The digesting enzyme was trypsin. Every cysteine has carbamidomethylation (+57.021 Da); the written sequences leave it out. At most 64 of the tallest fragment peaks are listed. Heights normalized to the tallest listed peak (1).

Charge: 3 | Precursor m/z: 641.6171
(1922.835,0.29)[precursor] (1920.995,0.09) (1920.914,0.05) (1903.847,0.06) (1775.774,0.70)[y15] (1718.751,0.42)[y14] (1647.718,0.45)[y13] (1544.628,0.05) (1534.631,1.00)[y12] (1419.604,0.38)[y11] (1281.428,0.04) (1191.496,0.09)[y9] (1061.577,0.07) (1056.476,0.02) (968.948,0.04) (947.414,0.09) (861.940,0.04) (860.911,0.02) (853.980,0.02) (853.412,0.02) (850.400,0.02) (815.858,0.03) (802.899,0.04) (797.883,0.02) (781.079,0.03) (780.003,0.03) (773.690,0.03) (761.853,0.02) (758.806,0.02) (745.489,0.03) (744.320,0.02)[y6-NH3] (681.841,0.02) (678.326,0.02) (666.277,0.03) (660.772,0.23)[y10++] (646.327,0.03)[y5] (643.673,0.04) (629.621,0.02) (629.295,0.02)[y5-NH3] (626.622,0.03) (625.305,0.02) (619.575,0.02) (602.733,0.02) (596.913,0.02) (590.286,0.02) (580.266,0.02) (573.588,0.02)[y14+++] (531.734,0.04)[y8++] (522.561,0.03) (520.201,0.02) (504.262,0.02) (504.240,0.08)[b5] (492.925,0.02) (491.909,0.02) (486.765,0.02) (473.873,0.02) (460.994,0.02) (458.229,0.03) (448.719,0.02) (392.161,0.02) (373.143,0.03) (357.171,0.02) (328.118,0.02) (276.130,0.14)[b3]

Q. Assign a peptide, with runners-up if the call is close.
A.
1. FGALDVEEN[Deamidated]WDDEARR	firm, 98%